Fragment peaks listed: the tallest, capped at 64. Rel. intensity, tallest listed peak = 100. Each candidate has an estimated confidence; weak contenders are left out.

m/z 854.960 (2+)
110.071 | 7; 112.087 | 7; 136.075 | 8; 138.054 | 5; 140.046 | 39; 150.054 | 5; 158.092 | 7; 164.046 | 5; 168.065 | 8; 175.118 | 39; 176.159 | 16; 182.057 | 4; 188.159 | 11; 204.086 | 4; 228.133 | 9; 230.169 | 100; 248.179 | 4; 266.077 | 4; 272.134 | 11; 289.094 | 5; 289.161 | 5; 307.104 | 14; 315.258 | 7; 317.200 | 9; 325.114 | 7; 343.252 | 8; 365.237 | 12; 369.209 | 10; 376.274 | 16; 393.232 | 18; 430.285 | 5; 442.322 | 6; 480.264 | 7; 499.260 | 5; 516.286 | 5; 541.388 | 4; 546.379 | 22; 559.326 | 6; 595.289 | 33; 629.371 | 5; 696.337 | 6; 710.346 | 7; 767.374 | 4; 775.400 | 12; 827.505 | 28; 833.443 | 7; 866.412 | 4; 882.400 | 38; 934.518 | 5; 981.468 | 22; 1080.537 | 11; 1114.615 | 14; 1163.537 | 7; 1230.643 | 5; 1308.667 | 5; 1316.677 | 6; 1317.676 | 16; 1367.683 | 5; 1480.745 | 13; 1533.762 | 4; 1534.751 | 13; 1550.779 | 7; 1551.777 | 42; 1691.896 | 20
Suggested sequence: (+229.16)-YSDTADVVLNLNR - 0.99
Mods: a TMT 6/10/11-plex tag on the N-terminus; Chemical formula: C71[13C]4H122N19[15N]O25; Calculated mass: 1707.8995 Da; Bonds covered: 11 of 12; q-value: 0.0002; From protein: Uncharacterized protein (NEMVEDRAFT_v1g207973, A7S7G4); Residues: 1026-1038; Protein's organism: Nematostella vectensis
Annotated peaks: 112.087 is immonium R-NH3; 136.075 is immonium Y; 158.092 is y1-NH3; 175.118 is y1; 230.169 is cleaved tag; 272.134 is y2-NH3; 289.161 is y2; 365.237 is a1; 393.232 is b1; 480.264 is b2; 499.260 is y4-NH3; 516.286 is y4; 595.289 is b3; 629.371 is y5; 696.337 is b4; 767.374 is b5; 827.505 is y7; 882.400 is b6; 981.468 is b7; 1080.537 is b8; 1114.615 is y10; 1316.677 is y12

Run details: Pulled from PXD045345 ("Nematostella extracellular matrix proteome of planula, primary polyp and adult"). Taxonomy: Nematostella vectensis. Conditions of this sample: material: decellularized mesoglea (extracellular matrix). The peptides come from proteins digested with trypsin. Instrument used: Q Exactive.